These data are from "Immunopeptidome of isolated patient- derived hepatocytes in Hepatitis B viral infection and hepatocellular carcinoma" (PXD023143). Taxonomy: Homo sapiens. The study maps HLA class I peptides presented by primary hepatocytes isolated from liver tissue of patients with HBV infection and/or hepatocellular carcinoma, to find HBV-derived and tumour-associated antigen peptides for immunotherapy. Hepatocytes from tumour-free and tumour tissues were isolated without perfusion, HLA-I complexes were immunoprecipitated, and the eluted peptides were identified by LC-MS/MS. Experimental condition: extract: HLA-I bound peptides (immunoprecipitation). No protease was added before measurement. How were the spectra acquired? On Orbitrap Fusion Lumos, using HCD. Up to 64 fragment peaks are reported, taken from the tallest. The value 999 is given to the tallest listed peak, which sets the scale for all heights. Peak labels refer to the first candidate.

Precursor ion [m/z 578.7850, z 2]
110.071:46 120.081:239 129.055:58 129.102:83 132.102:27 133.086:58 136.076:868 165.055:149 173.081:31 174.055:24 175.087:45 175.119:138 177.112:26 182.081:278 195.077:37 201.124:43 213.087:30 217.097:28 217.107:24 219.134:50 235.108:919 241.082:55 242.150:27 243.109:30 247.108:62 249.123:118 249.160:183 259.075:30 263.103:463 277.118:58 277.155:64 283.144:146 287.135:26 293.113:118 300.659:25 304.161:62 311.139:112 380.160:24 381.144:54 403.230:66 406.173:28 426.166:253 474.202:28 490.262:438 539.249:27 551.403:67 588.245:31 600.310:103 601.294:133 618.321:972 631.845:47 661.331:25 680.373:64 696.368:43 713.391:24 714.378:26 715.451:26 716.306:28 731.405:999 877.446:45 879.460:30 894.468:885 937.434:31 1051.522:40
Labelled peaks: 175.12: y1 +R; 304.16: y2 +E; 403.23: y3 +V; 490.26: y4 +S; 618.32: y5 +Q; 731.41: y6 +L; 894.47: y7 +Y; 263.10: b2 +DF; 426.17: b3 +Y; 539.25: b4 +L; 287.14: y2-NH3; 600.31: y5-H2O; 601.29: y5-NH3; 300.66: y5-H2O++; 713.39: y6-H2O; 714.38: y6-NH3; 877.45: y7-NH3; 235.11: a2; 242.15: int LQ; 249.16: int YL-CO; 277.16: int YL; 283.14: int FY-CO; 311.14: int FY; 120.08: Imm-F; 136.08: Imm-Y
Leading candidate: DFYLQSVER
P(correct): 99%
Alternatives: n/a
Calculated mass: 1155.5560 Da | Mass error: -0.5 ppm | Intensity explained: 78% | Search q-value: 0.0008 | From protein: Activator of basal transcription 1 (ABT1, Q9ULW3) | Location: 183-191 | Organism: Homo sapiens | Precursor neutral mass: 1155.555 Da | Residues the ladder does not order: D1-F2